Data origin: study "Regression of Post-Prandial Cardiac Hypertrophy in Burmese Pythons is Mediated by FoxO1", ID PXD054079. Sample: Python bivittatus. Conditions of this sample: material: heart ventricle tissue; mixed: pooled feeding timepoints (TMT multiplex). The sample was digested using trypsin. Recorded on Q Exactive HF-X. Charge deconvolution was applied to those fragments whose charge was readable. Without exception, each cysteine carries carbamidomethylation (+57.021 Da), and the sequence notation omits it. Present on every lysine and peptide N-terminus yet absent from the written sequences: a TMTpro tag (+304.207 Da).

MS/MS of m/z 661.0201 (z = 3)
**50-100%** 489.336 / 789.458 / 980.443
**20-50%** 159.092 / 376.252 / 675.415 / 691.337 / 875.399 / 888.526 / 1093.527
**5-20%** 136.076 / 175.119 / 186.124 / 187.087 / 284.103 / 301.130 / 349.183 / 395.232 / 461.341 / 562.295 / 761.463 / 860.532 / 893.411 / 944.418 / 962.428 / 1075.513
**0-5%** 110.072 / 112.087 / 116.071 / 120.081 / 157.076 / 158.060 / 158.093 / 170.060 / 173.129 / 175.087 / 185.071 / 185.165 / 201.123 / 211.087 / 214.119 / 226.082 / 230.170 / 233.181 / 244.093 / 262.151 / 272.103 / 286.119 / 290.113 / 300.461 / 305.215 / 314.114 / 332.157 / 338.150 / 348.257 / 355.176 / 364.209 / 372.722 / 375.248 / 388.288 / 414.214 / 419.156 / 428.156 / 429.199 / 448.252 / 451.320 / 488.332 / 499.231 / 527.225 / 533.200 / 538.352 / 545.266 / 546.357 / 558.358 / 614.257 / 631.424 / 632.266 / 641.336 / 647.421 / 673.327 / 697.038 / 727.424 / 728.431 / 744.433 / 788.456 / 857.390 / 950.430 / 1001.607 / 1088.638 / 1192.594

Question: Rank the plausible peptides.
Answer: {"AIWNVISW(+15.99)ENVSSR": "90%"}

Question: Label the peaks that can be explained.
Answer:
* 980.44 = y8
* 789.46 = b4
* 489.34 = b2
* 888.53 = b5
* 1093.53 = y9
* 675.42 = b3
* 376.25 = b1
* 159.09 = immonium W
* 691.34 = y6
* 875.40 = y7-18
* 562.30 = y5
* 893.41 = y7
* 301.13 = int. WN
* 349.18 = y3
* 962.43 = y8-18
* 175.12 = y1
* 761.46 = a4
* 860.53 = a5
* 461.34 = a2
* 1075.51 = y9-18
* 186.12 = int. NV-28
* 290.11 = int. SW(+15.99)
* 1192.59 = y10
* 305.22 = whole tag
* 647.42 = a3
* 448.25 = y4
* 262.15 = y2
* 214.12 = int. NV
* 158.09 = y1-17
* 545.27 = y5-17
* 332.16 = y3-17
* 201.12 = int. IS
* 348.26 = a1
* 673.33 = y6-18
* 1001.61 = b6
* 419.16 = int. SW(+15.99)E
* 244.09 = int. EN
* 173.13 = int. IS-28
* 272.10 = int. SW(+15.99)-18
* 533.20 = int. SW(+15.99)EN
* 112.09 = immonium R-17
* 1088.64 = b7
* 414.21 = int. IWN
* 226.08 = int. EN-18